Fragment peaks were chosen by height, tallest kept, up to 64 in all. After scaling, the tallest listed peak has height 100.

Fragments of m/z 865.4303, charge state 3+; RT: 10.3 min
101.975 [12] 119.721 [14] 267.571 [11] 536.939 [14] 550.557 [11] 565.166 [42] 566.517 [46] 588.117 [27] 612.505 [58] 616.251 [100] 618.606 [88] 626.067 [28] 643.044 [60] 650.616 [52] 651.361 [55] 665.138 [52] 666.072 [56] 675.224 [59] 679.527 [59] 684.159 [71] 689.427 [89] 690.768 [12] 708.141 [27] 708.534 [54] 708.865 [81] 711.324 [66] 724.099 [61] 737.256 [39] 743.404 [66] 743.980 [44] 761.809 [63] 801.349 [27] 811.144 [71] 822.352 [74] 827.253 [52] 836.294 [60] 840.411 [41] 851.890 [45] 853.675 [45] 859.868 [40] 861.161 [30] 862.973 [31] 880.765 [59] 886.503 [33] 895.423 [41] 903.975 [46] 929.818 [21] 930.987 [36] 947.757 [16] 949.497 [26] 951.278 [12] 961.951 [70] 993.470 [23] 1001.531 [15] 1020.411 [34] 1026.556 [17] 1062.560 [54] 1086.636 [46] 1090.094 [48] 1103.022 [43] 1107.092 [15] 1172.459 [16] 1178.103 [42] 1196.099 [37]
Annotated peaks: b12^2 at 651.361; b13^2 at 708.865; y13^2 at 711.324; b8 at 886.503; b22^2 at 1196.099
Interpretation: DKGDKKTITVSQDEGVRPSTTM(+15.99)QG
Chance of being right: 90%
Modifications: oxidation on M22
Backbone bonds with an ion: 5 of 23
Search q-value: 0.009
Residues whose order the peaks leave open: D1-I8, T9-S11, E14-M22, Q23-G24

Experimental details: Derived from Mus musculus. Protease treatment was omitted before the peptides were measured. The measurements were made on timsTOF HT.